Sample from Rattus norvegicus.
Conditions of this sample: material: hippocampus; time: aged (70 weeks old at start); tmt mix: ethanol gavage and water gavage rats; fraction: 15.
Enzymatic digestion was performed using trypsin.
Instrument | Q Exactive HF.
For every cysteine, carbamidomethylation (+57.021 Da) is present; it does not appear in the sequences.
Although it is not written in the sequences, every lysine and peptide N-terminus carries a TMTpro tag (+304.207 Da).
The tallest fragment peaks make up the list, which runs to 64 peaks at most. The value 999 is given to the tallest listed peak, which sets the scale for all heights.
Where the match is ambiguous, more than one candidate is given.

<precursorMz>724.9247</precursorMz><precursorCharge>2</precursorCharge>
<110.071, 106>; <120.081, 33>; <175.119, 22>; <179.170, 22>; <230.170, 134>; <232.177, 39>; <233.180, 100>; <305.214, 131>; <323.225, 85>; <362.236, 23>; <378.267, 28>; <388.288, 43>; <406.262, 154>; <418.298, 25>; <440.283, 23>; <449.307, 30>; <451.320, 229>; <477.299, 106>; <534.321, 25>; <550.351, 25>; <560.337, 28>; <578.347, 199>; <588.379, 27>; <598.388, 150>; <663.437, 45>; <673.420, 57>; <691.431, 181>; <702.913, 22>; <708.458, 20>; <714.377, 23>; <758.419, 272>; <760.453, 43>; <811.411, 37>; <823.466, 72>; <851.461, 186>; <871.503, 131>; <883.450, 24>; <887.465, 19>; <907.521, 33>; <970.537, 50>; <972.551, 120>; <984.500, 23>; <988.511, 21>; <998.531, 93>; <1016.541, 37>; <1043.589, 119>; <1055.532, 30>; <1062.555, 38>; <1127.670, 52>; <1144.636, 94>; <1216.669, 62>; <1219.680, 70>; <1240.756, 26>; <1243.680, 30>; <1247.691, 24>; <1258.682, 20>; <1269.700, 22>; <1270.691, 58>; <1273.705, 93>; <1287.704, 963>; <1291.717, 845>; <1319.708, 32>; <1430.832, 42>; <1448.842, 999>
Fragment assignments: 120.081 is immonium F; 305.214 is whole tag; 378.267 is a1; 406.262 is b1; 449.307 is a2; 451.320 is y1; 477.299 is b2; 550.351 is a3; 560.337 is b3-H2O; 578.347 is b3; 598.388 is y2; 663.437 is a4; 673.420 is b4-H2O; 691.431 is b4; 758.419 is y3; 823.466 is a5; 851.461 is b5; 871.503 is y4; 970.537 is a6; 972.551 is y5; 998.531 is b6; 1043.589 is y6; 1448.842 is precursor
Best match: TATLCFK
Posterior probability: 0.99
Also possible: none close
Modified residues: only the fixed ones | Molecular formula: C53[13C]14H111N11[15N]4O17S | Precursor mass error: -0.4 ppm | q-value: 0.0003 | From protein: A-kinase anchor protein 5 (Akap5, P24587)